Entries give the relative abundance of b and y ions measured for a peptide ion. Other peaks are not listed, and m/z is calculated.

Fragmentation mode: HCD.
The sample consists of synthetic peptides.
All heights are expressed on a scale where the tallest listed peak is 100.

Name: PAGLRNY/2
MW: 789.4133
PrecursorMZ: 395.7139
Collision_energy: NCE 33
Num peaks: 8
169.097 9 b2
182.081 2 y1
226.119 2 b3
296.124 2 y2
452.225 3 y3
565.309 3 y4
622.331 52 y5
693.368 100 y6

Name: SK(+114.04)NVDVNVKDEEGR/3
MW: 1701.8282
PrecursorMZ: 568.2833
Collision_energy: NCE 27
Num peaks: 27
232.140 6 y2
330.177 14 b2
361.183 1 y3
367.177 5 y6^2+
416.712 2 y7^2+
436.217 1 b7^2+
444.220 4 b3
473.733 6 y8^2+
490.226 4 y4
523.267 26 y9^2+
543.289 5 b4
580.781 22 y10^2+
605.253 17 y5
607.312 1 b10^2+
630.315 23 y11^2+
658.315 8 b5
687.336 100 y12^2+
733.348 15 y6
736.355 3 b12^2+
757.384 4 b6
808.405 1 y13^2+
832.416 4 y7
871.427 5 b7
946.459 6 y8
970.495 4 b8
1045.527 2 y9
1160.554 4 y10

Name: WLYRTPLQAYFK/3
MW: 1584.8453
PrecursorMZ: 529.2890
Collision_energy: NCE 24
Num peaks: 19
147.113 2 y1
294.181 3 y2
300.171 9 b2
360.695 1 b5^2+
409.221 1 b6^2+
433.742 1 y7^2+
457.245 3 y3
465.763 2 b7^2+
528.282 6 y4
529.793 4 b8^2+
562.317 5 y9^2+
565.311 1 b9^2+
643.848 100 y10^2+
656.340 8 y5
700.390 57 y11^2+
720.383 4 b5
769.424 1 y6
866.477 2 y7
930.520 2 b7

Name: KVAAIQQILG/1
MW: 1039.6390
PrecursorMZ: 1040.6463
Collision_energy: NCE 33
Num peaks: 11
189.123 4 y2
228.171 5 b2
299.208 8 b3
370.245 16 b4
430.266 4 y4
483.329 65 b5
558.325 5 y5
611.388 48 b6
739.446 82 b7
852.530 100 b8
965.614 53 b9